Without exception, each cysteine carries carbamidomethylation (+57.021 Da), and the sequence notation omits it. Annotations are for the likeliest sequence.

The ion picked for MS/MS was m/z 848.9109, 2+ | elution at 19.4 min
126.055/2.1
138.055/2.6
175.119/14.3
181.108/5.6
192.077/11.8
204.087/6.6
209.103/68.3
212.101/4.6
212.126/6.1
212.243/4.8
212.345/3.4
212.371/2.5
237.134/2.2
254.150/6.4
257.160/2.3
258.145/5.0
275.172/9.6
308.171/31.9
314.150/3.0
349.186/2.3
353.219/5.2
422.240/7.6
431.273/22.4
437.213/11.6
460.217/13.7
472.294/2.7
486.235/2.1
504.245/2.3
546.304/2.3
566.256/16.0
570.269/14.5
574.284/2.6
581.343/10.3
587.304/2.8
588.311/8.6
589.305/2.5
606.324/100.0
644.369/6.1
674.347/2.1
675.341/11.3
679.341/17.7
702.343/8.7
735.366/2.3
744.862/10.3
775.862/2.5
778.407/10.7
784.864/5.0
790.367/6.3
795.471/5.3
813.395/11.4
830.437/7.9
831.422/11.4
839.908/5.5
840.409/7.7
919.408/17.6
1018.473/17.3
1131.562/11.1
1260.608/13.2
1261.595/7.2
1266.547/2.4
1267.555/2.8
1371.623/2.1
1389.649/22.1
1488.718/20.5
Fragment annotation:
- 431.273: y3
- 546.304: y4
- 675.341: y5
- 790.367: y6
- 919.408: y7
- 1018.473: y8
- 1131.562: y9
- 1260.608: y10
- 1389.649: y11
- 1488.718: y12
- 744.862: y12(2+)
- 813.395: y13(2+)
- 209.103: b2
- 308.171: b3
- 437.213: b4
- 566.256: b5
- 679.341: b6
- 778.407: b7
- 1266.547: b11
- 775.862: b13(2+)
- 1371.623: y11-H2O
- 181.108: a2
- 839.908: precursor-H2O(2+)
- 237.134: internal-HV
- 840.409: precursor-H2O(2+) 13C
- 1267.555: b11 13C
Proposed peptide: AHVEELVEDEDQRK
Confidence: confident, 98%
Mods: none
Formula: C70H113N21O28
Calculated mass: 1695.8064 Da
Precursor mass error: +0.5 ppm
Intensity explained: 53%
Source protein: Uncharacterized protein (PSYICH_LOCUS1980, A0A9P0G516)
Position in protein: 86-99
Observed mass: 1695.807 Da

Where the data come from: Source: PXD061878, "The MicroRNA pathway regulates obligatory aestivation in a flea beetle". Species of origin: Psylliodes chrysocephalus. Sample details: material: whole body, adult females (pool of 4). Enzyme used for proteolysis: trypsin. Fragmentation was carried out by HCD, with Q Exactive as the instrument.